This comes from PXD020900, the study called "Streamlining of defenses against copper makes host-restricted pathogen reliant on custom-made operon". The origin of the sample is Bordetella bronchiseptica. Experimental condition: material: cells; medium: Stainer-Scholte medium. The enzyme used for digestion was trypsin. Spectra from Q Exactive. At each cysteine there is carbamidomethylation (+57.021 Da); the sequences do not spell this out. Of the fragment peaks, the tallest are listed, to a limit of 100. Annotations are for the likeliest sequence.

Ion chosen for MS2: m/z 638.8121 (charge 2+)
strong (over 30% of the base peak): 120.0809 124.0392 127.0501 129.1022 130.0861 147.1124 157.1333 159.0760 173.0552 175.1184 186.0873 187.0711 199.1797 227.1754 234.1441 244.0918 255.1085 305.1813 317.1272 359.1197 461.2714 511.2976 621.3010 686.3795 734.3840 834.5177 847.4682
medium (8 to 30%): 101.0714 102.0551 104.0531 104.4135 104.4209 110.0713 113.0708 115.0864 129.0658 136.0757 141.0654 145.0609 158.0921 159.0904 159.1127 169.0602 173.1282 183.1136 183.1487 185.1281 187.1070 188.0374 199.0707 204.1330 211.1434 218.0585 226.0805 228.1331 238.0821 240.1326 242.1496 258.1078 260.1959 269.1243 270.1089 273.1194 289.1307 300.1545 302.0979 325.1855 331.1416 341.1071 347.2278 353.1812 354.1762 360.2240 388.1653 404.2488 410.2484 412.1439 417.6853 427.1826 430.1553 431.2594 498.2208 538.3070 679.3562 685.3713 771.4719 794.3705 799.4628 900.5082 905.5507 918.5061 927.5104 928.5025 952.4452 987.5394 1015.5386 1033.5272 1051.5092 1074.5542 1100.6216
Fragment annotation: {"147.1124": "y1 +K", "234.1441": "y2 +S", "305.1813": "y3 +A", "404.2488": "y4 +V", "461.2714": "y5 +G", "621.3010": "y6 +C", "734.3840": "y7 +L", "847.4682": "y8 +L", "918.5061": "y9 +A", "1033.5272": "y10 +D", "173.0552": "b2 +GD", "244.0918": "b3 +A", "359.1197": "b4 +D", "430.1553": "b5 +A", "129.1022": "y1-H2O", "130.0861": "y1-NH3", "226.0805": "b3-H2O", "341.1071": "b4-H2O", "412.1439": "b5-H2O", "145.0609": "a2", "228.1331": "GVA internal", "258.1078": "ADA internal", "300.1545": "DAL internal", "302.0979": "DAD internal", "317.1272": "CGV internal", "331.1416": "LCG internal", "388.1653": "CGVA internal"}
Interpretation: GDADALLCGVASK - 0.99
Modifications: only the fixed ones | Formula: C52H89N15O20S | Theoretical neutral mass: 1275.6129 Da | Bonds covered: 11 of 12 | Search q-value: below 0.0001 | Taxon: Bordetella bronchiseptica | Order not fixed by the main ion series: G1-D2